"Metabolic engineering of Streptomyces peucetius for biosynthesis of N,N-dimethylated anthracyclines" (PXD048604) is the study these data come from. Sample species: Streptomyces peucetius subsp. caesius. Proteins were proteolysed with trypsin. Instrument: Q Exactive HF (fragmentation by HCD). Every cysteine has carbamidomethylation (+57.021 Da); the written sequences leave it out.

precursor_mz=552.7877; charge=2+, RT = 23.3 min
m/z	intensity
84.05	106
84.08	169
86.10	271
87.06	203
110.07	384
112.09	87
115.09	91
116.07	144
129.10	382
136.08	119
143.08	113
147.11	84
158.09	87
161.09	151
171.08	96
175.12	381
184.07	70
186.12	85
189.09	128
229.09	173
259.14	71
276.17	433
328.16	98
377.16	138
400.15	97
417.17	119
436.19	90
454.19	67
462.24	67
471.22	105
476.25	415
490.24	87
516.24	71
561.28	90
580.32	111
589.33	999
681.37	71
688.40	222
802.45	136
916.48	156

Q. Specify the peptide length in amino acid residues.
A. Its length is 10 residues.

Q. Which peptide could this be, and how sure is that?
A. STNNVIAETR
Conf.: 99%

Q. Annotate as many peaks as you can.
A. 84.05 is immonium E-H2O, 86.10 is immonium L/I, 87.06 is immonium N, 112.09 is immonium R-NH3, 158.09 is y1-NH3+, 161.09 is a2+, 171.08 is b2-H2O+, 175.12 is y1+, 189.09 is b2+, 229.09 is int(NN), 259.14 is y2-NH3+, 276.17 is y2+, 328.16 is int(NNV), 400.15 is b4-NH3+, 417.17 is b4+, 476.25 is y4+, 516.24 is b5+, 589.33 is y5+, 688.40 is y6+, 802.45 is y7+, 916.48 is y8+

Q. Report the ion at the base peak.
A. The peak at m/z 589.33 is assigned to y5+, which represents the last 5 residues (IAETR), charge 1+.